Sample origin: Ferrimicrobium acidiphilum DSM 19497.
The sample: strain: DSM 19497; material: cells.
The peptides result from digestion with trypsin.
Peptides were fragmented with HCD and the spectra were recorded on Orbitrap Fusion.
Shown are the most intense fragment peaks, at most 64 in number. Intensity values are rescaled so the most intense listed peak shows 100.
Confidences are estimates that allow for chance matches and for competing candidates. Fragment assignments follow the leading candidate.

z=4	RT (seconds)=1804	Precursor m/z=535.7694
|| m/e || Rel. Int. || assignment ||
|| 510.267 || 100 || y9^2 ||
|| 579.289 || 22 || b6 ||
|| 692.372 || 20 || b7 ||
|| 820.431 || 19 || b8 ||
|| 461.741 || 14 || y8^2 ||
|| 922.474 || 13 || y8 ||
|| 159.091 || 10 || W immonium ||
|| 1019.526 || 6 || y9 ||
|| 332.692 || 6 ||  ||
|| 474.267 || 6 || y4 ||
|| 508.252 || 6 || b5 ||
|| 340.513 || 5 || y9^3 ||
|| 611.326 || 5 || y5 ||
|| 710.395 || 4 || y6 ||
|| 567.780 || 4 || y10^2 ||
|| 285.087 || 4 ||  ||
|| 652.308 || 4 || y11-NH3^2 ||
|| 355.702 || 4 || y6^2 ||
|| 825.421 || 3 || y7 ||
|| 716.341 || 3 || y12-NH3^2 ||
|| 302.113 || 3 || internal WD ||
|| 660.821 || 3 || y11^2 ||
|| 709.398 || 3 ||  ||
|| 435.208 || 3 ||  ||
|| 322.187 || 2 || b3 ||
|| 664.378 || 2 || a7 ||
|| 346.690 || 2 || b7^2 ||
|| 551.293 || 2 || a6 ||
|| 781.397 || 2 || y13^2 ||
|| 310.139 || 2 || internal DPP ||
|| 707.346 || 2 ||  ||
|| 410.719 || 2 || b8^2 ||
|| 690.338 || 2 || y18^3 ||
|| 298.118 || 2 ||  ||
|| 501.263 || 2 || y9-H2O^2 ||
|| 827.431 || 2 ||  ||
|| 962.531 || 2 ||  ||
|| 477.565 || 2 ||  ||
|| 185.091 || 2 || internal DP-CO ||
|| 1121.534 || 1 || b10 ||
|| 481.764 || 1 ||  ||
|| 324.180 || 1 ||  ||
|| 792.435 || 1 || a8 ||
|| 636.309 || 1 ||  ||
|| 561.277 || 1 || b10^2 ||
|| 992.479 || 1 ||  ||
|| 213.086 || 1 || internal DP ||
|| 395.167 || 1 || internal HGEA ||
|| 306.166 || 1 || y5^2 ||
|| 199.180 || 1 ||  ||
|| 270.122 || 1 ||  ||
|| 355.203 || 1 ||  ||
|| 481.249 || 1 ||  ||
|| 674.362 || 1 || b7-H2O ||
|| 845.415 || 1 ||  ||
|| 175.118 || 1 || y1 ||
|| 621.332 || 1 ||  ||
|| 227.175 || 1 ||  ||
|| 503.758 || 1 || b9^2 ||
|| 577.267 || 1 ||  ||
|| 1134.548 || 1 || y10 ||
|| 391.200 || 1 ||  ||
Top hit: ALHGEALQWDPPDVHGIER
Reliability: confident
Alternatives: none
Modifications: none | Molecular formula: C95H142N28O29 | Calculated mass: 2139.0498 Da | Matched intensity: 88%